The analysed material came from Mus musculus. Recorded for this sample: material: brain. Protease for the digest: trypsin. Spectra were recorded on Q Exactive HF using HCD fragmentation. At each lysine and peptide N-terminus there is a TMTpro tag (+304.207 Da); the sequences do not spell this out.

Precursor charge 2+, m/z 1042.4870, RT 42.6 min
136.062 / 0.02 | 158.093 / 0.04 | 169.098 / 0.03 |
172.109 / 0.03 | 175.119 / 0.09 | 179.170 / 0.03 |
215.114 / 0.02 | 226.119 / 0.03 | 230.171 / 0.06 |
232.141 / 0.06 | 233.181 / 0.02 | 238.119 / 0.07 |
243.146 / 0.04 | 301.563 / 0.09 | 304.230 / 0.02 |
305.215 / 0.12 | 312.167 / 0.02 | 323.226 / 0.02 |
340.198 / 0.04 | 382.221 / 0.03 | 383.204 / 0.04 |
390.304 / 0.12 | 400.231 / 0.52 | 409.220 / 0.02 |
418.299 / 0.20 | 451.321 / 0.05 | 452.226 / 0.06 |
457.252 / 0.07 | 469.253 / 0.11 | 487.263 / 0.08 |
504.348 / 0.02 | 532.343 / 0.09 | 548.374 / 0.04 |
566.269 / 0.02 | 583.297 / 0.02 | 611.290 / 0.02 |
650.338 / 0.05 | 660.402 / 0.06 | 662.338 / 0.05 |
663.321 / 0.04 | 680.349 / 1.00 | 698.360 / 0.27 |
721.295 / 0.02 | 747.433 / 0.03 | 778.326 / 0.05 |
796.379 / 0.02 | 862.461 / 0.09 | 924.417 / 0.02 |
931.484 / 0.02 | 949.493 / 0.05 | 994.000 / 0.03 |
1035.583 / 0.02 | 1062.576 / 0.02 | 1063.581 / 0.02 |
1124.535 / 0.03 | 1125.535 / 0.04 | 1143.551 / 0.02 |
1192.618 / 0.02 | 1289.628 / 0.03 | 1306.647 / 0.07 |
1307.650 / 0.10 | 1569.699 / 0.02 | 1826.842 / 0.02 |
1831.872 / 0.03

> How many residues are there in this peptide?
Residue count: 16.

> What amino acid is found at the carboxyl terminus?
R, arginine.

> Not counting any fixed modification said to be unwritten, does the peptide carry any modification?
Yes, list phosphorylation on S12.

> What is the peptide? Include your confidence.
1. LNQSDSIEDPNS(ph)PAGR	99%

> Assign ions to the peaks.
680.349 y7-H3PO4 | 400.231 y4 | 418.299 b1 | 305.215 cleaved tag | 390.304 a1 | 469.253 y5-H3PO4 | 1307.650 b9 isotope | 175.119 y1 | 532.343 b2 | 862.461 b5 | 1306.647 b9 | 232.141 y2 | 660.402 b3 | 778.326 y7 | 949.493 b6 | 383.204 y4-NH3 | 1125.535 y11-H3PO4 isotope | 158.093 y1-NH3 | 382.221 y4-H2O | 747.433 b4 | 1124.535 y11-H3PO4 | 1289.628 b9-NH3 | 169.098 int. PA | 226.119 int. PAG | 931.484 b6-H2O | 215.114 y2-NH3 | 504.348 a2 | 1062.576 b7 | 1063.581 b7 isotope | 924.417 y9-H3PO4 | 583.297 y6-H3PO4

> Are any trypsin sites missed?
Count: 0.